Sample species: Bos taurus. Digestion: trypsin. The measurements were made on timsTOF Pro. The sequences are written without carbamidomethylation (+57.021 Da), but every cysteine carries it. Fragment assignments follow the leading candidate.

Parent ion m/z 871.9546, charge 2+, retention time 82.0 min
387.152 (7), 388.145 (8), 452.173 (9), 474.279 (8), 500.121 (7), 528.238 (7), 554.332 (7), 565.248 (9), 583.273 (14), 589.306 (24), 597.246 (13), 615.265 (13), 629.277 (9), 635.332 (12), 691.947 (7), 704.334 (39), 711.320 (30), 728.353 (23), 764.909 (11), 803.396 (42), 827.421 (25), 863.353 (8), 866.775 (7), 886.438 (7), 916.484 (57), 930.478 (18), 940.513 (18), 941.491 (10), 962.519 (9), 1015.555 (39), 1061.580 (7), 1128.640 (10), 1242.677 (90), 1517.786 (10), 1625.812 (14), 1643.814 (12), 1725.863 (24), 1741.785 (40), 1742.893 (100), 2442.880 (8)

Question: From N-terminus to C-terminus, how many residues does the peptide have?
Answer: The peptide is 15 residues long.

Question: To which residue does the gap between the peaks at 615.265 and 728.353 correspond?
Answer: It works out to 113.088, which fits leucine or isoleucine (L/I) (residue mass 113.084).

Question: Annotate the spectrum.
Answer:
* 474.279 = y3 +WIR
* 589.306 = y4 +D
* 704.334 = y5 +D
* 803.396 = y6 +V
* 916.484 = y7 +L
* 1015.555 = y8 +V
* 1128.640 = y9 +L
* 1643.814 = y14
* 615.265 = b6
* 728.353 = b7 +L
* 827.421 = b8 +V
* 940.513 = b9 +L
* 1625.812 = y14-18
* 711.320 = b7-17
* 1742.893 = parent
* 388.145 = int. QSDG

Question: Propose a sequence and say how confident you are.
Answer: VQSDGQLVLVDDWIR
Certainty: 0.99
Other contenders: none in contention